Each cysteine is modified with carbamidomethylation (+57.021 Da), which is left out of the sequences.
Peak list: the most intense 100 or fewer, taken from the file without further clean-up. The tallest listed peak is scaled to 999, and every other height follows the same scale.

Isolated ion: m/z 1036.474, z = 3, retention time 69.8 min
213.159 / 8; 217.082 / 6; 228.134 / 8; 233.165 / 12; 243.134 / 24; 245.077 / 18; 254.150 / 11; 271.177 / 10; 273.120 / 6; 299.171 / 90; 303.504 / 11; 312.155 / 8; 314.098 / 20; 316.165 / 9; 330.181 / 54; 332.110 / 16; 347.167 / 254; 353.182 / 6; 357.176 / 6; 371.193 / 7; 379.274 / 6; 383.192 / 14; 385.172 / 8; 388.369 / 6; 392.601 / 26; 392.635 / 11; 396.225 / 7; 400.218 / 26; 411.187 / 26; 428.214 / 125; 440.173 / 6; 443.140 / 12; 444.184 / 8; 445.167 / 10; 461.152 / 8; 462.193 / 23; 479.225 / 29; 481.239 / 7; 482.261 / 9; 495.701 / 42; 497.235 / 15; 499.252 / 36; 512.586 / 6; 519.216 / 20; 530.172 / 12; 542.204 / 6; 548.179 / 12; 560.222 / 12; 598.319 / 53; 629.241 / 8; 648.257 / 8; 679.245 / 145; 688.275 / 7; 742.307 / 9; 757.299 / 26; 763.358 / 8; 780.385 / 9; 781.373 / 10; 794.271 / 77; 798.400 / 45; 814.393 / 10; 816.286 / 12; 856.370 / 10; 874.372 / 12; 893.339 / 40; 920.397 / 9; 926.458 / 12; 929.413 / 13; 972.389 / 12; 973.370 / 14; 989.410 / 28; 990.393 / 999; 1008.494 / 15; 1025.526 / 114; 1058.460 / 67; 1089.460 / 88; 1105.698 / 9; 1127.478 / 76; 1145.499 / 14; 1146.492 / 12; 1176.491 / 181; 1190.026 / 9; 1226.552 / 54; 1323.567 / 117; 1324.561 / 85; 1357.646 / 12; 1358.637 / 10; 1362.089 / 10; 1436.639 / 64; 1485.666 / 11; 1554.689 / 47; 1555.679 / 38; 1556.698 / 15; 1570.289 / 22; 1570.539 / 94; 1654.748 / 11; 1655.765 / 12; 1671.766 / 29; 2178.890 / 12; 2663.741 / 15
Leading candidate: ANLEPSSVQVSEDESVIFSVPVDCGN[+0.9840]GDR
Certainty: almost certain
Elemental formula: C129H203N35O52S
Matched intensity: 76%
Species: Schistosoma mansoni
Stretches of unproven order: A1-L3, P5-V8, S11-E14, S15-V16, G27-R29
Identified fragments: 347.167 = y3; 462.193 = y4; 519.216 = y5; 679.245 = y6; 794.271 = y7; 893.339 = y8; 990.393 = y9; 495.701 = y9++; 1089.460 = y10; 1176.491 = y11; 1323.567 = y12; 1436.639 = y13; 299.171 = b3; 428.214 = b4; 798.400 = b8; 926.458 = b9; 1025.526 = b10; 1485.666 = b14; 1671.766 = b16; 273.120 = y2-NH3; 444.184 = y4-H2O; 445.167 = y4-NH3; 972.389 = y9-H2O; 973.370 = y9-NH3; 411.187 = b4-NH3; 780.385 = b8-H2O; 781.373 = b8-NH3; 1008.494 = b10-NH3; 1554.689 = b15-H2O; 1654.748 = b16-NH3; 271.177 = a3; 400.218 = a4; 213.159 = VI internal; 217.082 = SE internal; 228.134 = NL internal; 243.134 = LE internal; 245.077 = ED internal; 312.155 = PVD internal; 314.098 = SED-H2O internal; 332.110 = SED internal; 357.176 = NLE internal; 371.193 = PSSV internal; 461.152 = SEDE internal; 499.252 = PSSVQ internal; 598.319 = PSSVQV internal; 1324.561 = y12 isotope; 1655.765 = b16-NH3 isotope

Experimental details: The sample under study is from Schistosoma mansoni. The sample: material: esophageal fragment; time: adult, 45 days after mouse infection. Proteins were subjected to digestion with trypsin.